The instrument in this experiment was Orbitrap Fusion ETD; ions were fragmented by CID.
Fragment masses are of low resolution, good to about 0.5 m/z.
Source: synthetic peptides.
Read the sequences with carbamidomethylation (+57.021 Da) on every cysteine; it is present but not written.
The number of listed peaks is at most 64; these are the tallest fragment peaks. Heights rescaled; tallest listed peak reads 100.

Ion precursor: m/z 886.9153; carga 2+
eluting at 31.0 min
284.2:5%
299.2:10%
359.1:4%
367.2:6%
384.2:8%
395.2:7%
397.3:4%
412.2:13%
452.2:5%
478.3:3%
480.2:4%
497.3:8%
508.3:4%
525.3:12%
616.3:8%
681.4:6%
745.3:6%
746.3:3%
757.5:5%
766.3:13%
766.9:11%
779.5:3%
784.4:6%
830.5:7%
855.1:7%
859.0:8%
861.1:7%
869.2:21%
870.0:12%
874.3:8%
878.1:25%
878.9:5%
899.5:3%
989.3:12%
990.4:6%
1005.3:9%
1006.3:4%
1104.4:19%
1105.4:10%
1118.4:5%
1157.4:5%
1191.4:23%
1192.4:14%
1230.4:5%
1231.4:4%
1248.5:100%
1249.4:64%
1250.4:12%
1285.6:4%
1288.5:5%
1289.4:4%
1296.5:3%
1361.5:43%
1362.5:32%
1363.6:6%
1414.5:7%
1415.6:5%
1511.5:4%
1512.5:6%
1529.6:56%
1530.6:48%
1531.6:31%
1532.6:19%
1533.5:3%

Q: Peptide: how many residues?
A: 16 residues.

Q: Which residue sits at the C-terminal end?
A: Lysine, symbol K.

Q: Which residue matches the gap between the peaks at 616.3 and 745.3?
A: The peaks are 129.0 apart, matching glutamate (E) with residue mass 129.0.

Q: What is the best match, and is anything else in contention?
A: LQGLLGSDDEEQEDPK
Confidence: high, 99%

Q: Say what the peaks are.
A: 299.2 -> b3, 359.1 -> y3, 384.2 -> a4, 395.2 -> b4-NH3, 412.2 -> b4, 497.3 -> a5, 508.3 -> b5-NH3, 525.3 -> b5, 616.3 -> y5, 681.4 -> y12^2, 745.3 -> y6, 746.3 -> y6+i, 766.3 -> y14^2 or b8-H2O, 784.4 -> b8, 830.5 -> y15^2, 874.3 -> y7, 878.1 -> precursor-H2O^2, 899.5 -> b9, 989.3 -> y8, 990.4 -> y8+i, 1104.4 -> y9, 1105.4 -> y9+i, 1157.4 -> b11, 1191.4 -> y10, 1192.4 -> y10+i, 1230.4 -> y11-H2O, 1248.5 -> y11, 1249.4 -> y11+i, 1285.6 -> b12, 1361.5 -> y12, 1362.5 -> y12+i, 1414.5 -> b13, 1415.6 -> b13+i, 1511.5 -> b14-H2O, 1512.5 -> b14-NH3, 1529.6 -> b14, 1530.6 -> b14+i

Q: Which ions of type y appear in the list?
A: y3, y5, y6, y7, y8, y9, y10, y11, y12 and y15.